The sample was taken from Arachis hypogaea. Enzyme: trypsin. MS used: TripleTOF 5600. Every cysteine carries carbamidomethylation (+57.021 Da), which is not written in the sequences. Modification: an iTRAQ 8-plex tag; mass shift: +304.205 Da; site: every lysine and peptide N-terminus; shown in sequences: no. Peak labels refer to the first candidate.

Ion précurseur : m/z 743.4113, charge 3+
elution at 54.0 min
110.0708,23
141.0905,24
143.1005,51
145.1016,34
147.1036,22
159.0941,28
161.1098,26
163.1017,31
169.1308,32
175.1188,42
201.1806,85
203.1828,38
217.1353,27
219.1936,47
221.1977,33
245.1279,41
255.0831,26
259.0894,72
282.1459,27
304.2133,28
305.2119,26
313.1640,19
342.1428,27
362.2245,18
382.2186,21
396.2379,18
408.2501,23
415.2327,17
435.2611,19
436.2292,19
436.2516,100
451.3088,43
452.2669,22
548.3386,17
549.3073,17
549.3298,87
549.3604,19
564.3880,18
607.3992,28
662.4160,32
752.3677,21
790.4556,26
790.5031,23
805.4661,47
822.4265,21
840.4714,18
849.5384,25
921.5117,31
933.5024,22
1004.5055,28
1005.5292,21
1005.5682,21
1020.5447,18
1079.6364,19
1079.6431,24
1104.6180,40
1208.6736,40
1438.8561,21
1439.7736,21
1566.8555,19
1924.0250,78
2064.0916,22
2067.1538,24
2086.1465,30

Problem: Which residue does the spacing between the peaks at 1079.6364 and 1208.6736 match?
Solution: The difference is 129.0372, which corresponds to glutamate (E), residue mass 129.0426.

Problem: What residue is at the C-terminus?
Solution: Arginine, symbol R.

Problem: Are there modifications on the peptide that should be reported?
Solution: Nope.

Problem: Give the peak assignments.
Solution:
y1 +R	175.1188
y2++ +K	304.2133
y4 +LE	849.5384
y6 +TE	1079.6364
y7 +E	1208.6736
y10 +QMV	1566.8555
y11++ +I	840.4714
b1 +M	436.2516
b2 +L	549.3298
b3 +I	662.4160
b5 +QM	921.5117
a1	408.2501
cleaved tag	305.2119

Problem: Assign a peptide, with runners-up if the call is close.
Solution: MLIQMVETELEKR
Assignment confidence: 0.99